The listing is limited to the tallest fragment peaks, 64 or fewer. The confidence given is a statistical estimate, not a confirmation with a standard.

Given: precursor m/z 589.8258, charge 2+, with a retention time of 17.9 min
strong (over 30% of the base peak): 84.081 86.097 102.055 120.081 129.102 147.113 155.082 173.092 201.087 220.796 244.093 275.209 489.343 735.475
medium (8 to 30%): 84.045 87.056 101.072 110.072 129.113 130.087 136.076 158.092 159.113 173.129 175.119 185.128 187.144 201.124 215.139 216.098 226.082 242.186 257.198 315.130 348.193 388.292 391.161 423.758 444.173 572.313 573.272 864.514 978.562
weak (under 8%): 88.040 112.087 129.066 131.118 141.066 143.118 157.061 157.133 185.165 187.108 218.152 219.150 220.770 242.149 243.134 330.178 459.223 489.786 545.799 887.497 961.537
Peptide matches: {"AENEFVTLKK": "50%", "AENEFVTIKK": "50%"}
The I/L forms fit the peaks equally well.
Observed mass: 1177.637 Da
What each peak is (best match): 84.05 E-H2O immonium; 84.08 K-NH3 immonium; 86.10 L/I immonium; 87.06 N immonium; 102.06 E immonium; 120.08 F immonium; 129.10 y1-H2O; 130.09 y1-NH3; 147.11 y1; 173.09 a2; 173.13 internal VT-CO; 187.14 internal TL-CO; 201.09 b2; 201.12 internal VT; 215.14 internal TL; 216.10 internal EN-CO; 226.08 internal EN-H2O; 242.19 internal LK; 244.09 internal EN; 257.20 y2-H2O; 275.21 y2; 315.13 b3; 348.19 internal FVT; 388.29 y3; 391.16 internal NEF; 423.76 y7-H2O 2+; 444.17 b4; 489.34 y4; 489.79 y8 2+; 545.80 y9-NH3 2+; 735.48 y6; 864.51 y7; 961.54 y8-NH3; 978.56 y8

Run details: Source organism: Toxoplasma gondii RH. Experimental condition: strain: RH TIR1; material: tachyzoites grown in human foreskin fibroblasts; genotype: parental (RHTIR1); treatment: no auxin (IAA); time: 48 h post-infection; extract: anti-HA immunoprecipitate. For digestion, trypsin was used. Instrument = Q Exactive HF; fragmentation = HCD.